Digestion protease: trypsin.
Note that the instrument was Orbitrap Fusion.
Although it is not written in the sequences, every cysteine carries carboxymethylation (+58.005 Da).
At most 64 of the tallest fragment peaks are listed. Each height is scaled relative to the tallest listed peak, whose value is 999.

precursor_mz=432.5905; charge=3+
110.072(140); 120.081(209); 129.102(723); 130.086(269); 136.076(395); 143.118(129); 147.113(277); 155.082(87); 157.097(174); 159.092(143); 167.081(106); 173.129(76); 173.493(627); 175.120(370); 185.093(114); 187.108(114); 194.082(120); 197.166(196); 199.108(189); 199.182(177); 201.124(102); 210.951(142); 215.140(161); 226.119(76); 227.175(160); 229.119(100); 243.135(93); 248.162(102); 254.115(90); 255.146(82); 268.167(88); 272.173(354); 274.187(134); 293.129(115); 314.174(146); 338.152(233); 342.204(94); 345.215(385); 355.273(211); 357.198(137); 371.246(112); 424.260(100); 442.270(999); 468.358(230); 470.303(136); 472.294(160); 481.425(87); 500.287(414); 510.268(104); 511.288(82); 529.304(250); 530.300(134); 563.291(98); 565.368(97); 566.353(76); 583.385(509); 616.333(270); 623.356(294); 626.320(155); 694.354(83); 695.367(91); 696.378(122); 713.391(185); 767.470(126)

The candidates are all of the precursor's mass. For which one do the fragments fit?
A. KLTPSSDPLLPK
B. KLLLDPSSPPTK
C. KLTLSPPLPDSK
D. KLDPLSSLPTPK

Choose B, KLLLDPSSPPTK. b and y ions that find a matching peak: 1 for A, 12 for B, 2 for C and 3 for D.

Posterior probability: 99%
Identified fragments:
129.102	y1-H2O
130.086	y1-NH3
147.113	y1
248.162	y2
342.204	LLD internal
345.215	y3
355.273	b3
357.198	y7^2+
424.260	y4-H2O
442.270	y4
468.358	b4
511.288	y5-H2O
529.304	y5
565.368	b5-H2O
566.353	b5-NH3
583.385	b5
616.333	y6
713.391	y7
767.470	b7